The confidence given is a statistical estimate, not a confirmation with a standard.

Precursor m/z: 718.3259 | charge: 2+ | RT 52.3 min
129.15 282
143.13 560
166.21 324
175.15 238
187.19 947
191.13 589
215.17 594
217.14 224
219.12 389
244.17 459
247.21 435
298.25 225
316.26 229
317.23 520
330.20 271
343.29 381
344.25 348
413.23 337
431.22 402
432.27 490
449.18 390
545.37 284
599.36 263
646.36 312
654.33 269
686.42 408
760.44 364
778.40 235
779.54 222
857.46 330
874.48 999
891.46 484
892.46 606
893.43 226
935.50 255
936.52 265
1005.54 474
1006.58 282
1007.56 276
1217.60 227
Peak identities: {"y1 +R": 175.15, "y3 +AA": 317.23, "y4 +D": 432.27, "y5 +I": 545.37, "y6 +T": 646.36, "y7 +N": 760.44, "y8 +N": 874.48, "y11 +DDI": 1217.60, "b2 +SM": 219.12, "b4 +DD": 449.18, "b8": 891.46, "b3-18": 316.26, "b4-18": 431.22, "a2": 191.13}
First choice: SMDDINNTIDAAR
Probability correct: 99%
Next best: n/a
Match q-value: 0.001
Observed mass: 1434.637 Da
Residues whose order the peaks leave open: S1-M2

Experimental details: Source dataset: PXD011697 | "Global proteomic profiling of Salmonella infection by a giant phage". Recorded for this sample: organism: Salmonella enterica serovar Typhimurium; material: cells; medium: M9CA medium with glucose. Protease: trypsin. MS/MS acquired on Orbitrap Fusion Lumos. The fragment scans are low resolution (about ±0.5 m/z).